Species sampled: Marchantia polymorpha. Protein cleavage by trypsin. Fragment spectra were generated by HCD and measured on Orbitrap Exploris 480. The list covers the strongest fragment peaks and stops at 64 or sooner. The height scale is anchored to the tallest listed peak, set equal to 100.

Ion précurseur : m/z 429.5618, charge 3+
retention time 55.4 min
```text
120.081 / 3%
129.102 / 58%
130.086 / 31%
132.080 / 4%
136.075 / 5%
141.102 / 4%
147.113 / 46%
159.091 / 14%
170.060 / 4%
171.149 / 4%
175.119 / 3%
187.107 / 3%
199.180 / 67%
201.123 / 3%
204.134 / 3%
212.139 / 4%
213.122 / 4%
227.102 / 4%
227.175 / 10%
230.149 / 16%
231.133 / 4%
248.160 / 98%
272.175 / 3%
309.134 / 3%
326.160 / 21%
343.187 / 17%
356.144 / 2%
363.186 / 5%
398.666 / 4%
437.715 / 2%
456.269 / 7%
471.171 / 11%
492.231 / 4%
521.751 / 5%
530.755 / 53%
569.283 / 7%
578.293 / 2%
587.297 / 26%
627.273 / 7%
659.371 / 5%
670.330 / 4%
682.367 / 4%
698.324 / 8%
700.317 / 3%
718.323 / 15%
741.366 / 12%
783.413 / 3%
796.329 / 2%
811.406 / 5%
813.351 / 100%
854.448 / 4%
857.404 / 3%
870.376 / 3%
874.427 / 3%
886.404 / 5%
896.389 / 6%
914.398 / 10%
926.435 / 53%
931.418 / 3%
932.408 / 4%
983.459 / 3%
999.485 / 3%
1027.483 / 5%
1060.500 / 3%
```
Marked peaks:
147.113: y1
248.160: y2
363.186: y3
492.231: y4
718.323: y6
874.427: y7
437.715: y7^2
1060.500: y8
530.755: y8^2
587.297: y9^2
227.175: b2
129.102: y1-H2O
130.086: y1-NH3
230.149: y2-H2O
231.133: y2-NH3
700.317: y6-H2O
857.404: y7-NH3
521.751: y8-H2O^2
578.293: y9-H2O^2
199.180: a2
227.102: int. PE
343.187: int. WR
356.144: int. PEE
456.269: int. LWR
471.171: int. PEED
569.283: int. WRPE
159.091: immonium W
First choice: LLWRPEEDTK
Estimated confidence: 99%
Modifications: none | Molecular formula: C58H91N15O18 | Calculated monoisotopic mass: 1285.6667 Da | Mass error: -2.4 ppm | Share of listed intensity explained: 62% | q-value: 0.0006 | Measured neutral mass: 1285.664 Da | Residues whose order the peaks leave open: P5-E6